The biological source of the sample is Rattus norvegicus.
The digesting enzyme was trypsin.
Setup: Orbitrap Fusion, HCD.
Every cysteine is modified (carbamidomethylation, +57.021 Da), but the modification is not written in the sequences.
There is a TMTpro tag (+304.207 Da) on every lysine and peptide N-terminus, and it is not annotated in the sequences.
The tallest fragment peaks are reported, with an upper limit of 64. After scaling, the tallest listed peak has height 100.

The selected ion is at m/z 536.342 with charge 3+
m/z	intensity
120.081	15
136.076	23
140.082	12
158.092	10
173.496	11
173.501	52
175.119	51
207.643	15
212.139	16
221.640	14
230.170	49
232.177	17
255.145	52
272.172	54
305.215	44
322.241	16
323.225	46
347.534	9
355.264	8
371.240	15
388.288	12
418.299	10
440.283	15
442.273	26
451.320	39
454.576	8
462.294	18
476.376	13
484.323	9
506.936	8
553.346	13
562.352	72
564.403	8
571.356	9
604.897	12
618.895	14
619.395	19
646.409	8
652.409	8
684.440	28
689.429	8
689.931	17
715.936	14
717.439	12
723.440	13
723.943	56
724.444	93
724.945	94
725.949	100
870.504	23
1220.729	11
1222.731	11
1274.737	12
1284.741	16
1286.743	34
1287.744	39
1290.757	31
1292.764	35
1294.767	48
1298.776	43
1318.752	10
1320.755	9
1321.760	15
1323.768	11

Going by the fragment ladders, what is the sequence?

Precursor neutral mass is 1606.004 Da (m/z 536.342, charge state 3+).

Reading from the C-terminal end, the y series starts at water plus a proton (19.018):
y1 175.119: +156.101 = R
y2 272.172: +97.053 = P
y3 371.240: +99.068 = V
y4 484.323: +113.083 = L/I
y5 571.356: +87.033 = S
y6 684.440: +113.084 = L/I
y(n) 870.504: +186.064 = a gap consistent with W, or A + D, or E + G
Going from the last y ion to the whole peptide (MH+): 736.51 = K(+304.21) with the terminal +304.21

The steps fix K[gap 186.064]LSLVPR, where a mass stands for residues that they leave open. L is written for L/I.

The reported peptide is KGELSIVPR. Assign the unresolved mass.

- GE: calculated 186.064, observed 186.064
The whole peptide comes to 1606.006 Da, against 1606.004 measured.

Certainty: 0.99
Labelled peaks: {"158.092": "y1-NH3", "175.119": "y1", "255.145": "y2-NH3", "272.172": "y2", "305.215": "tag ion", "371.240": "y3", "462.294": "b3(2+)", "484.323": "y4", "553.346": "y5-H2O", "562.352": "b5(2+)", "571.356": "y5", "618.895": "b6(2+)", "619.395": "b6(2+) isotope", "684.440": "y6", "870.504": "y8"}